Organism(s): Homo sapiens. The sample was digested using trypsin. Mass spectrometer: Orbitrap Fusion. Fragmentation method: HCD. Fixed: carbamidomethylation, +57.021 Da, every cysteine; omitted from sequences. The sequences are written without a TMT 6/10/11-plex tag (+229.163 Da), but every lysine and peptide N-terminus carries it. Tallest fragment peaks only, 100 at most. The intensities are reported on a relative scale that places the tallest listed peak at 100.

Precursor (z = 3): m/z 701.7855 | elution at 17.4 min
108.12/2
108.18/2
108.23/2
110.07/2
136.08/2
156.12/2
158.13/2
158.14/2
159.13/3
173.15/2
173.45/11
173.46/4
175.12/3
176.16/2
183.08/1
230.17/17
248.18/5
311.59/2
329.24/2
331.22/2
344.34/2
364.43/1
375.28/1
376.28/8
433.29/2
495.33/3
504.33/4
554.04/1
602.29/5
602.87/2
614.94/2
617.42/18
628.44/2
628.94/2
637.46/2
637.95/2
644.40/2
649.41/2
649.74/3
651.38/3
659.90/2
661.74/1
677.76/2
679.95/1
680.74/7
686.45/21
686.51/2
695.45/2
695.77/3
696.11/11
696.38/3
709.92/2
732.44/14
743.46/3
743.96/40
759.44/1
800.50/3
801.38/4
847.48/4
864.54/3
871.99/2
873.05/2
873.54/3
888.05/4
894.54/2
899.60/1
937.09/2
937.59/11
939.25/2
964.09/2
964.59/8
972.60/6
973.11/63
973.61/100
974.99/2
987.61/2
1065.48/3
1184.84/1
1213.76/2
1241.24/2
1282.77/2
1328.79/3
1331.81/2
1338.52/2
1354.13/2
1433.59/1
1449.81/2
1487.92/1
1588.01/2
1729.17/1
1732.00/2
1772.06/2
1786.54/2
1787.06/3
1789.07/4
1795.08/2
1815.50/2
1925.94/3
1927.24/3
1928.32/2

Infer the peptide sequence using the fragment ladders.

The precursor sits at m/z 701.7855 with charge 3+, so the neutral mass is 2102.335 Da.

y series, reading in from the C-terminus, initial value water plus a proton (19.018):
y1 376.28: +357.26 = K(+229.16)
y2 504.33: +128.05 = Q
y3 617.42: +113.09 = L/I
y4 732.44: +115.02 = D
y5 847.48: +115.04 = D
Step from the last y ion to MH+: 1255.86 = a gap of unknown composition

Reading from the N-terminal end, the b series starts at a proton (1.007):
b1 329.24: +328.23 = V with the terminal +229.16
b(n) 899.60: +570.36 = a gap of unknown composition

Joining the ladders at b 899.60 and y 847.48: 357.27 = K(+229.16)

Reading, N- to C-terminus: V[570.36 Da]KDDLQK (unresolved stretches are given as masses). Each L may be isoleucine.

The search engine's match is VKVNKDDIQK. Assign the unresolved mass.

- K[TMT6plex]VN: calculated 570.369, observed 570.36
Its calculated mass is 2102.323 Da, and the precursor gives 2102.335.

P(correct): 99%
Assignments: 376.28 = y1, 504.33 = y2, 617.42 = y3, 732.44 = y4, 847.48 = y5, 602.87 = y6++, 888.05 = y9++, 329.24 = b1, 899.60 = b4, 628.94 = b5++, 686.45 = b6++, 743.96 = b7++, 800.50 = b8++, 864.54 = b9++, 651.38 = y7-NH3++, 695.77 = p-H2O+++, 696.11 = p-NH3+++, 230.17 = intact tag